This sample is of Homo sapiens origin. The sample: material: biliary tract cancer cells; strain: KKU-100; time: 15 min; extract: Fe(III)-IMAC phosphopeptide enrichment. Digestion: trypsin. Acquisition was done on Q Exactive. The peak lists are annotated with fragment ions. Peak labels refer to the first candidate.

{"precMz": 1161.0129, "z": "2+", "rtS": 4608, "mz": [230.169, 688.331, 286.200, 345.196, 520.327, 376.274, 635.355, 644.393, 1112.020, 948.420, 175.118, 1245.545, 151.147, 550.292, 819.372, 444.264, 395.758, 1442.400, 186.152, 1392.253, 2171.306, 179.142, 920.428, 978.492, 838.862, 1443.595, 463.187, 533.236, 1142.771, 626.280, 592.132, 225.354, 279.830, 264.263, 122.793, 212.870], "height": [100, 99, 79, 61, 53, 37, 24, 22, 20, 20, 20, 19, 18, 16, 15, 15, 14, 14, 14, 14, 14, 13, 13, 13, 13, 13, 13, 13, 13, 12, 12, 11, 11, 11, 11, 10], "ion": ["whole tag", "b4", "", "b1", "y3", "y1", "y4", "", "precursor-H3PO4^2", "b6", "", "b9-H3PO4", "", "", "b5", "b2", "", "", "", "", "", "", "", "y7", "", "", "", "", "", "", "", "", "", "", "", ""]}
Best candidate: [+229.1629]-DVEDMELS[+79.9663]DVEDDGSK[+229.1629]
Chance of being right: 99%
Formula: C86[13C]8H152N19[15N]2O42PS
Calculated mass: 2320.0071 Da
Precursor mass error: +1.8 ppm
Explained intensity: 55%
Bonds covered: 9 of 15
Protein match: Regulation of nuclear pre-mRNA domain-containing protein 2 (RPRD2, Q5VT52)
Precursor neutral mass: 2320.011 Da